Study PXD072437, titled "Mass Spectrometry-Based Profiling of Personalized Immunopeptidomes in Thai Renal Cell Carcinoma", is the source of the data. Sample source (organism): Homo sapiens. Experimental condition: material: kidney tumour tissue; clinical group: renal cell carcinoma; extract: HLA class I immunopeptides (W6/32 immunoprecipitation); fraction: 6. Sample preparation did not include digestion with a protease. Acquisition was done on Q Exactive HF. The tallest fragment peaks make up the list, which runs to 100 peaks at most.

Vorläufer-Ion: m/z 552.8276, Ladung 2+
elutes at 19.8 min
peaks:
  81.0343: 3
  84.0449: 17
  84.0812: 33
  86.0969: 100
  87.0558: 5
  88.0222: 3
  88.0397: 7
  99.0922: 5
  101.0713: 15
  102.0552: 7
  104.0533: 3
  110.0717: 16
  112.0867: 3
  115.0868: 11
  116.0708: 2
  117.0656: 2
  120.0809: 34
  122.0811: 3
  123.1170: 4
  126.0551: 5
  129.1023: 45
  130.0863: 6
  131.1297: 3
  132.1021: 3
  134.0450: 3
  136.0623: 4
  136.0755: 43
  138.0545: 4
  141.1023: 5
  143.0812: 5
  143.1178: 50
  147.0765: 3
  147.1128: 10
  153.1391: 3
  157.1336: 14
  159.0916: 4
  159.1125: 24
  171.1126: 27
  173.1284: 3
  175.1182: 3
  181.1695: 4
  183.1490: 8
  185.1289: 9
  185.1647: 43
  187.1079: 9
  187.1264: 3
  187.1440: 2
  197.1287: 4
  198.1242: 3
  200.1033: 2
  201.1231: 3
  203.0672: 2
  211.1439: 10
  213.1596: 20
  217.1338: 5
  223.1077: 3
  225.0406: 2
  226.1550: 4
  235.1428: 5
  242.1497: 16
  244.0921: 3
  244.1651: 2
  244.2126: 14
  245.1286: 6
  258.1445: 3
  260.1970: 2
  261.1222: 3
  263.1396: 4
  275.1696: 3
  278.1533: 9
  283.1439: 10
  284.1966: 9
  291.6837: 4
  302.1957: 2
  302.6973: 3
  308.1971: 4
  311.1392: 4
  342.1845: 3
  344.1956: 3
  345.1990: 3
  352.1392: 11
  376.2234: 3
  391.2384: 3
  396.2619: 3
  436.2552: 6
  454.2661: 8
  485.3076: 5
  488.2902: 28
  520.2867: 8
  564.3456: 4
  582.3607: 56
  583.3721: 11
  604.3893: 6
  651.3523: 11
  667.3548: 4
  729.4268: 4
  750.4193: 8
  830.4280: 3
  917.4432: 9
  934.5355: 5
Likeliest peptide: AVAIVYPLMK
Reliability: almost certain
Competing matches: nothing close
PTMs: none | Chemical formula: C53H89N11O12S | Precursor mass error: -0.6 ppm | Matched intensity: 42% | Cleavages seen: 8 of 9 | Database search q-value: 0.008 | Species: Homo sapiens | Observed mass: 1103.641 Da | Order taken from the database: A1-V2
Peak annotations: 84.0812 [K-NH3 immonium], 86.0969 [L/I immonium], 104.0533 [M immonium], 129.1023 [y(1)-H2O], 130.0863 [y(1)-NH3], 136.0755 [Y immonium], 143.1178 [a(2)], 147.1128 [y(1)], 171.1126 [b(2)], 242.1497 [b(3)], 278.1533 [y(2)], 284.1966 [internal VAI], 342.1845 [internal PLM], 376.2234 [internal IVY], 391.2384 [y(3)], 488.2902 [y(4)], 651.3523 [y(5)], 750.4193 [y(6)], 934.5355 [y(8)]